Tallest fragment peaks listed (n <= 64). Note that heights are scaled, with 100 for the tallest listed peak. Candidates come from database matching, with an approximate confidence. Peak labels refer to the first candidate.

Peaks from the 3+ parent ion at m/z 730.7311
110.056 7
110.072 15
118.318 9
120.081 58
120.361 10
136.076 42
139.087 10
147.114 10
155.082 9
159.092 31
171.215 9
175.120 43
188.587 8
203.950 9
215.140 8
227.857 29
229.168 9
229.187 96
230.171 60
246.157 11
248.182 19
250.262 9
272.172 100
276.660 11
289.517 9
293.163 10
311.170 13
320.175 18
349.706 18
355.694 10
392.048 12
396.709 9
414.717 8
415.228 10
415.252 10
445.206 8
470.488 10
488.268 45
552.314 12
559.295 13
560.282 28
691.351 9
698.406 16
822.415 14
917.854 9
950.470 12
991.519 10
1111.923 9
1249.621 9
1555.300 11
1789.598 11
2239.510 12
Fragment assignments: y1 +R = 175.12, y2 +P = 272.17, b3 +(+229.16)-SGN = 488.27, b5 +PI = 698.41, imm F = 120.08, whole tag = 230.17
Possible peptides:
1. (+229.16)-SGNPIMSTVAFLASVVDPR (60%)
2. something unlisted (40%)

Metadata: The origin of the sample is Drosophila melanogaster. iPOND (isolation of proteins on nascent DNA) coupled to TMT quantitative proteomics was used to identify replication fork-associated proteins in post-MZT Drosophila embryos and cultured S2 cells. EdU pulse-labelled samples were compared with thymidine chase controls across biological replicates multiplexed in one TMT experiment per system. Recorded for this sample: extract: iPOND streptavidin pull-down of EdU-labelled nascent chromatin; multiplexed conditions: EdU pulse and thymidine chase replicates. Peptides were generated by digestion with trypsin. How were the ions fragmented? By HCD.